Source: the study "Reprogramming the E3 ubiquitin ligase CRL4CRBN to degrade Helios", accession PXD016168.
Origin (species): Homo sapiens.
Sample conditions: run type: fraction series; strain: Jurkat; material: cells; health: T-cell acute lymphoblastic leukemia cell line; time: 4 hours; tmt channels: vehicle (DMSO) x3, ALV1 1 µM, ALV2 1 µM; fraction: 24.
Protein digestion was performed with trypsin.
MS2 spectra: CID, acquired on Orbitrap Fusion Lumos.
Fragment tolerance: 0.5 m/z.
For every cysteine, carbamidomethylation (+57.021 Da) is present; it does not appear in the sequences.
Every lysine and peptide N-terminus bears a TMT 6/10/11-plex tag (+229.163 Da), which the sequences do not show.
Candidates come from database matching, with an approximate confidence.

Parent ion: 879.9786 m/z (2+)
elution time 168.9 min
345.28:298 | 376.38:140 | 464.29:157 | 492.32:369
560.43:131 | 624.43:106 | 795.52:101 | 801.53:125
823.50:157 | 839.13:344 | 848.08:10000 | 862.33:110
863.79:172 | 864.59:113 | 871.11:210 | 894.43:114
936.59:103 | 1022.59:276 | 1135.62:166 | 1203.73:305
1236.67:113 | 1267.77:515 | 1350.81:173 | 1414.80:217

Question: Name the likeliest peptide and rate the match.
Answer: DFPSFAQLTM(ox)K (secure)

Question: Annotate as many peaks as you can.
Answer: 376.38 = y1; 624.43 = y3; 1267.77 = y9; 1414.80 = y10; 345.28 = b1; 492.32 = b2; 823.50 = b5; 1022.59 = b7; 1135.62 = b8; 1236.67 = b9; 464.29 = a2; 871.11 = parent-H2O²⁺

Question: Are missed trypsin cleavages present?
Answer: None were missed.

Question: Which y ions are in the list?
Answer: y1, y3, y9 and y10.

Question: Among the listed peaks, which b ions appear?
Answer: b1, b2, b5, b7, b8 and b9.

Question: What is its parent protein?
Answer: Diphosphomevalonate decarboxylase (MVD, P53602), residues 248 to 258.